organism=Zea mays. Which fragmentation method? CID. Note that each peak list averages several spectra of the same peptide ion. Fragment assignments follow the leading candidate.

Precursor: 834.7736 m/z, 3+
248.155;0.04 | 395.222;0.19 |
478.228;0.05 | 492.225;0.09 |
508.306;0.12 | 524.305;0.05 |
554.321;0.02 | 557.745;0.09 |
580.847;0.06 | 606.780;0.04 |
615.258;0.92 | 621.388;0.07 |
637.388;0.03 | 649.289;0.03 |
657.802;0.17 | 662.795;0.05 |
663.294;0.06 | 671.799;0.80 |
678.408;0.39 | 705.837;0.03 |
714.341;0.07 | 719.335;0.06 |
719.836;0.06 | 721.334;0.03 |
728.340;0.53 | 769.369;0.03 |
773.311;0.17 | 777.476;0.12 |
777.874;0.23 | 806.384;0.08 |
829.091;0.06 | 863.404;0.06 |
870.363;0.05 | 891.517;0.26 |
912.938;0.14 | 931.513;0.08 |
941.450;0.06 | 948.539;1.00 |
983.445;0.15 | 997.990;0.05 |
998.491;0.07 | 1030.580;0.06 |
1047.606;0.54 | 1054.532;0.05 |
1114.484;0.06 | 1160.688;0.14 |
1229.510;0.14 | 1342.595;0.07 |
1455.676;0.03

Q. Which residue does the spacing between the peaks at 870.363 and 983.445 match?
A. The gap equals 113.082 and corresponds to leucine or isoleucine (L/I), which has a residue mass of 113.084.

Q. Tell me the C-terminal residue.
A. Lysine (K).

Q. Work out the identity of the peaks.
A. 248.155: y2 +TK, 395.222: y3 +F, 508.306: y4 +I, 621.388: y5 +L, 678.408: y6 +G, 777.476: y7 +V, 891.517: y8 +N, 948.539: y9 +G, 1047.606: y10 +V, 524.305: y10 2+, 1160.688: y11 +L, 580.847: y11 2+, 637.388: y12 2+ +L, 773.311: b7, 870.363: b8 +P, 983.445: b9 +L, 492.225: b9 2+, 1114.484: b10 +M, 557.745: b10 2+, 1229.510: b11 +D, 615.258: b11 2+, 1342.595: b12 +L, 671.799: b12 2+, 1455.676: b13 +L, 728.340: b13 2+, 777.874: b14 2+ +V, 806.384: b15 2+ +G, 863.404: b16 2+ +N, 912.938: b17 2+ +V, 941.450: b18 2+ +G, 997.990: b19 2+ +L, 1054.532: b20 2+ +I, 931.513: y9-NH3, 1030.580: y10-NH3, 662.795: b12-H2O 2+, 719.335: b13-H2O 2+, 829.091: prec-NH3 3+, 663.294: b12-H2O 2+ M+1, 719.836: b13-H2O 2+ M+1, 998.491: b19 2+ M+1

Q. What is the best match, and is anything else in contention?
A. TGNHTFDPLMDLLVGNVGLIFTK
P(correct): 0.99

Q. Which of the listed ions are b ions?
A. b7, b8, b9, b10, b11, b12, b13, b14, b15, b16, b17, b18, b19 and b20.